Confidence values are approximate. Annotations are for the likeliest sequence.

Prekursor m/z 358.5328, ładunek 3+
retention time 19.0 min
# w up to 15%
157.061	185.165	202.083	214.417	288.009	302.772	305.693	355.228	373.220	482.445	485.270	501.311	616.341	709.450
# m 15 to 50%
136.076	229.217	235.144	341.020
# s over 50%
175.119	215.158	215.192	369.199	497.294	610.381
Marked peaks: 175.12 -> y1 +R; 369.20 -> y3 +GH; 497.29 -> y4 +K; 610.38 -> y5 +L; 305.69 -> y5^2; 709.45 -> y6 +V; 355.23 -> y6^2; 202.08 -> b2 +SN; 485.27 -> y8-NH3^2; 136.08 -> imm. Y
Peptide matches:
* SNYVLKGHR (0.99)
Formula: C47H76N16O13 | Mass error: -1.1 ppm | Explained intensity: 53% | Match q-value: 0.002 | Protein's organism: Homo sapiens | Neutral mass: 1072.577 Da

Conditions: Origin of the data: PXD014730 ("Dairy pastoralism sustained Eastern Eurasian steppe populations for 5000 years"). The sample originates from Homo sapiens. Ancient dental calculus from individuals at archaeological sites in the Eastern Eurasian steppe was analysed by shotgun proteomics to detect dietary milk proteins. The aim was to date the onset of ruminant and horse dairying across about 5000 years. Recorded for this sample: material: dental calculus; extract: demineralized, SP3 protein extraction. Enzyme: trypsin. The spectra were recorded on Q Exactive.